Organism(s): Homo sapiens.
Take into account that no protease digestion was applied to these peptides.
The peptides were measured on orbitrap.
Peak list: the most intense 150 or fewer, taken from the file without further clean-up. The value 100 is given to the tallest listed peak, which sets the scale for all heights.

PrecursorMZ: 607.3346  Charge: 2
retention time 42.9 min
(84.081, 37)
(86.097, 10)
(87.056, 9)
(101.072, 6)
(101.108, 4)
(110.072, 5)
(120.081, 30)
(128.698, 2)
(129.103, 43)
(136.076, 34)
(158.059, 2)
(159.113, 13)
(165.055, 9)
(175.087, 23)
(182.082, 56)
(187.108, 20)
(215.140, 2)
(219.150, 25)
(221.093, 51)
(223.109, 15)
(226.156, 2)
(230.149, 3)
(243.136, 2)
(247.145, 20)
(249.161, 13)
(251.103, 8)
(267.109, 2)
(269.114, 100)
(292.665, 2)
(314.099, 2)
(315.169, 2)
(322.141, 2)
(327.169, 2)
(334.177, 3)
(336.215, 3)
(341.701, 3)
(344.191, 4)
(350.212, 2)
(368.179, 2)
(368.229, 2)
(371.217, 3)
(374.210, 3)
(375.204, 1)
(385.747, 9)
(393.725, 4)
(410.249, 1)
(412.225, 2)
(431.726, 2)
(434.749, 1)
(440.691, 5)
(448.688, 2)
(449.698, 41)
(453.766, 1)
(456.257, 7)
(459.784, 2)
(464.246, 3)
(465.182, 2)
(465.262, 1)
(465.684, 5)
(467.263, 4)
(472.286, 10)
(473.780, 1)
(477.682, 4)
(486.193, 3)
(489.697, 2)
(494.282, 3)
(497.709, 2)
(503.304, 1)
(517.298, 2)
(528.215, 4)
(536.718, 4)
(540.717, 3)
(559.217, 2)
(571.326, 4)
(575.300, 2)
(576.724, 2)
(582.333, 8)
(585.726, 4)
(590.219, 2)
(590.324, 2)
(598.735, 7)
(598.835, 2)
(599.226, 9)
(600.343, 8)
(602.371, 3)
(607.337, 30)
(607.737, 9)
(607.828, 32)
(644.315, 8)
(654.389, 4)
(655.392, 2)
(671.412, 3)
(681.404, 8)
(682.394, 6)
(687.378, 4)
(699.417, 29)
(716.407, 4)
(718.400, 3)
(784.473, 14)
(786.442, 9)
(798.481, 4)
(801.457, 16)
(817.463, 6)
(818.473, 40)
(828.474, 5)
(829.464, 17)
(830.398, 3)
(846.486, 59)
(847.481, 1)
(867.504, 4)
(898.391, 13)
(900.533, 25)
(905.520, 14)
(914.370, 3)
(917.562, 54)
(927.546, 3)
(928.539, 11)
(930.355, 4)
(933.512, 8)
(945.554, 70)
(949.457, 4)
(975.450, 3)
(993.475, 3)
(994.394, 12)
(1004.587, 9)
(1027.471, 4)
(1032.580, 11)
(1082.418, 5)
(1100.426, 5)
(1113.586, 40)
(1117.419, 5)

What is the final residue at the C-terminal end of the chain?
Residue: tyrosine (Y).

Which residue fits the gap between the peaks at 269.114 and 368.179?
The spacing of 99.065 matches valine (V), whose residue mass is 99.068.

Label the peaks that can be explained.
- y1 +Y, 182.082
- y2 +S, 269.114
- y3 +V, 368.179
- b2 +KT, 230.149
- b3 +N, 344.191
- b4 +K, 472.286
- b5 +Q, 600.343
- b6 +V, 699.417
- b6++, 350.212
- b7 +F, 846.486
- b8 +V, 945.554
- b9 +S, 1032.580
- y2-H2O, 251.103
- b3-NH3, 327.169
- b5-H2O, 582.333
- b6-H2O, 681.404
- b6-NH3, 682.394
- b6-NH3++, 341.701
- b7-H2O, 828.474
- b7-NH3, 829.464
- b8-H2O, 927.546
- a1, 101.108
- a9, 1004.587
- FVS internal, 334.177
- QVF internal, 375.204
- Imm-K-NH3, 84.081
- Imm-N, 87.056
- Imm-Q, 101.072
- Imm-F, 120.081
- Imm-Y, 136.076

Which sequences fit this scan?
KTNKQVFVSY
Probability correct: 99%

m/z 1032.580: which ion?
The ion observed at m/z 1032.580 is b9. It represents the first 9 residues (KTNKQVFVS), charge 1+.

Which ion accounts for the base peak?
m/z 269.114 is y2: the last 2 residues (SY), charge 1+.